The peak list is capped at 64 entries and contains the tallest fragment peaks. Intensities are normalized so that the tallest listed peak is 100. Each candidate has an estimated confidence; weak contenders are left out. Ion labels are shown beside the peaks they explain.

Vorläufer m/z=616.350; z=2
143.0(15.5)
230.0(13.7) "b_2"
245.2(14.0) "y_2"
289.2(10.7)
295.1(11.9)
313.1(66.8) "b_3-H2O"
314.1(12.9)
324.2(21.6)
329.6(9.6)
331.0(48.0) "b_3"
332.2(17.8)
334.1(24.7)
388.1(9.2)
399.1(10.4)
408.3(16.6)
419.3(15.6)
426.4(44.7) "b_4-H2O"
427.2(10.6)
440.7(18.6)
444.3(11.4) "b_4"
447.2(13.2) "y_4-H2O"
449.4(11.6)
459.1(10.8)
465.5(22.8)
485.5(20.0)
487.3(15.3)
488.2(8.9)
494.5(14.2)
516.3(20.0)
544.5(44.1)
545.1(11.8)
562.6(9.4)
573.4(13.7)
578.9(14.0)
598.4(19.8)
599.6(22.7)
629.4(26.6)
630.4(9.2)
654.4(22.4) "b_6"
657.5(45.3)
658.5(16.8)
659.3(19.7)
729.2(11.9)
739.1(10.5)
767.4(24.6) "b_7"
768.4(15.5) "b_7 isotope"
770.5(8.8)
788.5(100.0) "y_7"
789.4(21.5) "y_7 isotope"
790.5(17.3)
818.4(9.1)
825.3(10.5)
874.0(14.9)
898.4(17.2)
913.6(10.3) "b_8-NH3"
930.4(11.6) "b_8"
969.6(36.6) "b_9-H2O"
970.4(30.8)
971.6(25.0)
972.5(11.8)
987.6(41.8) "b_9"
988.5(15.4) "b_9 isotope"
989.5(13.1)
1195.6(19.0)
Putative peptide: DNTIPLLYGIL [secure, 99%]
Elemental formula: C58H94N12O17; Monoisotopic mass: 1230.6860 Da; Cleavages seen: 7 of 10; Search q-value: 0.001; Source protein: Centrosomal protein 20 (CEP20, Q96NB1); Organism: Homo sapiens; Order not fixed by the main ion series: D1-N2, P5-L6

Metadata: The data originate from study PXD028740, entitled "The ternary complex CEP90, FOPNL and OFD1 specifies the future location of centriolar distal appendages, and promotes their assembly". Biological source: Homo sapiens. Digested with trypsin. Spectra were acquired by CID fragmentation; the instrument was Orbitrap Fusion. Fragment m/z values are accurate only to about 0.5.